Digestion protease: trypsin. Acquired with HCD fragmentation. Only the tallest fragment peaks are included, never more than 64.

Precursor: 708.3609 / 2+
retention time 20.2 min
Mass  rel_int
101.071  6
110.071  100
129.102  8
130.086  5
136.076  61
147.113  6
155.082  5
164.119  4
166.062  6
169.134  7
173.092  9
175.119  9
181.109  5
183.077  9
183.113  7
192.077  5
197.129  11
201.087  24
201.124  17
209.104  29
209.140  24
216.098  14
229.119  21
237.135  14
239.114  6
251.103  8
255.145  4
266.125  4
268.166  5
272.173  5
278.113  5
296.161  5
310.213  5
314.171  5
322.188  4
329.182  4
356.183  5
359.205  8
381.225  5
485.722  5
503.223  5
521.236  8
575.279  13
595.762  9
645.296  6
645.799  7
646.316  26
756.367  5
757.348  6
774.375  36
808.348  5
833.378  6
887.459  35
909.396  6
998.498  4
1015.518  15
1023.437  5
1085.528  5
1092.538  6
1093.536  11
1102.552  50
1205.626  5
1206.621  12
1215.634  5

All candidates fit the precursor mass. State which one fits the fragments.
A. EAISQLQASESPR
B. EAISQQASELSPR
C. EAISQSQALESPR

A. Matched b and y ions by option: 12 for A, 9 for B and 9 for C.

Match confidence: confident
Ions assigned:
mz,ion
175.119,y1 +R
272.173,y2 +P
359.205,y3 +S
575.279,y5 +SE
646.316,y6 +A
774.375,y7 +Q
887.459,y8 +L
1015.518,y9 +Q
1102.552,y10 +S
1215.634,y11 +I
201.087,b2 +EA
314.171,b3 +I
255.145,y2-NH3
756.367,y7-H2O
757.348,y7-NH3
998.498,y9-NH3
1085.528,y10-NH3
183.077,b2-H2O
296.161,b3-H2O
173.092,a2
329.182,int ISQ
101.071,Q immonium